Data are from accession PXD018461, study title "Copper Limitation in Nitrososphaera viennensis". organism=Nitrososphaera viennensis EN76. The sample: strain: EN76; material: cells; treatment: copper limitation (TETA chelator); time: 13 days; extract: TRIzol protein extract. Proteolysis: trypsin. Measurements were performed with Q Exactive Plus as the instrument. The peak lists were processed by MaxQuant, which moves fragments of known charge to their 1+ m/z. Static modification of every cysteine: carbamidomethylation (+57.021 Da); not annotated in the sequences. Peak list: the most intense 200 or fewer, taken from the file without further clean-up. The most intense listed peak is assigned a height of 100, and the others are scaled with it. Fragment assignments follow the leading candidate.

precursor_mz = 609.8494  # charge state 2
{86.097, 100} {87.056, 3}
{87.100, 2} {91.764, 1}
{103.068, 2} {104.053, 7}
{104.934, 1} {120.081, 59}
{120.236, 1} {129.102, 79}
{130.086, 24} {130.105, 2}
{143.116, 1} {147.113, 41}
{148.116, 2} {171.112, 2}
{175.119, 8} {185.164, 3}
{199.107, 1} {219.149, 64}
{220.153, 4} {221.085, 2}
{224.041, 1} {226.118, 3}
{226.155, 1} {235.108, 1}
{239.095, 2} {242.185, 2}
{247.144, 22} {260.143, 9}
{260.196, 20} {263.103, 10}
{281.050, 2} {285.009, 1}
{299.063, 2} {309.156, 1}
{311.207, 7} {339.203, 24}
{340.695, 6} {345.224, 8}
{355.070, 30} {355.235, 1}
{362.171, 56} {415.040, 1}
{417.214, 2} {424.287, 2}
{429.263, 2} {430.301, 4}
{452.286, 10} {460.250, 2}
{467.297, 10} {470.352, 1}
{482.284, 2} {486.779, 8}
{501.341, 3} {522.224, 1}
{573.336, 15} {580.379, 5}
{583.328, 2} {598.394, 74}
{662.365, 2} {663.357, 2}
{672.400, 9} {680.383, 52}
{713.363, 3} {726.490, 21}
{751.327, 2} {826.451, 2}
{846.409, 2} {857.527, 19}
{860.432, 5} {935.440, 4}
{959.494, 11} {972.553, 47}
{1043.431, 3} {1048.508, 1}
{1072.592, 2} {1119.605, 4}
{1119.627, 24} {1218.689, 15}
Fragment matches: 147.113 is y1 +K | 260.196 is y2 +I | 430.301 is y4 +GI | 501.341 is y5 +A | 598.394 is y6 +P | 726.490 is y7 +K | 857.527 is y8 +M | 429.263 is y8++ | 972.553 is y9 +D | 486.779 is y9++ | 1119.627 is y10 +F | 247.144 is b2 +VF | 362.171 is b3 +D | 846.409 is b8 | 959.494 is b9 +I | 1072.592 is b10 +I | 129.102 is y1-H2O | 130.086 is y1-NH3 | 242.185 is y2-H2O | 355.235 is y7-NH3++ | 219.149 is a2 | 1218.689 is precursor | 143.116 is internal GI-CO | 171.112 is internal GI | 226.118 is internal PAG | 226.155 is internal KP | 235.108 is internal FD-CO | 260.143 is internal MK | 263.103 is internal FD | 339.203 is internal PAGI | 452.286 is internal PAGII | 86.097 is imm. L/I | 104.053 is imm. M | 120.081 is imm. F | 87.100 is imm. L/I iso1 | 130.105 is y1-H2O iso1 | 148.116 is y1 iso1 | 220.153 is a2 iso1
Candidate sequences:
* VFDMKPAGIIK - confident, 99%
PTMs: none; Chemical formula: C57H95N13O14S; Calculated mass: 1217.6842 Da; Share of listed intensity explained: 78%; Bond coverage: 10 of 10; Protein match: Methionine adenosyltransferase (metK, A0A060HM19); Protein positions: 333-343; Species: Nitrososphaera viennensis; Neutral mass: 1217.684 Da; Order not fixed by the main ion series: none